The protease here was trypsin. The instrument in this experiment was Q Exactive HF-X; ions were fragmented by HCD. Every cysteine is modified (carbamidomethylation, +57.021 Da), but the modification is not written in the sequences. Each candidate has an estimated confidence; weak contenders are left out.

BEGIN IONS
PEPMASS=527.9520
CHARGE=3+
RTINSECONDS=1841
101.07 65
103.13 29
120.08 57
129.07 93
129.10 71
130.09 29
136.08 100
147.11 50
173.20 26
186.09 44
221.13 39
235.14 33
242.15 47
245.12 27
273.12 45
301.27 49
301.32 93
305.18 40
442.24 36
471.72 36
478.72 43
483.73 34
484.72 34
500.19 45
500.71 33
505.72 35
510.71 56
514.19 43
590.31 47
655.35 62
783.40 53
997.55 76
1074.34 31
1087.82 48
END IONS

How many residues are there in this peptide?
It contains 16 residues.

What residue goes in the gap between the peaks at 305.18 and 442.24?
A gap of 137.06 fits histidine (H), residue mass 137.06.

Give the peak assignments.
y1+ +K (147.11), y3+ +SA (305.18), y4+ +H (442.24), y6+ +NV (655.35), y7+ +Q (783.40), y9+ +TI (997.55), b2+ +AG (129.07), b3+ +G (186.09), b4+ +S (273.12), y1-H2O+ (129.10), y1-NH3+ (130.09), y11-NH3++ (590.31), a2+ (101.07), a4+ (245.12)

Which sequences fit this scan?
{"AGGSIQATIQNVHSAK": 0.99}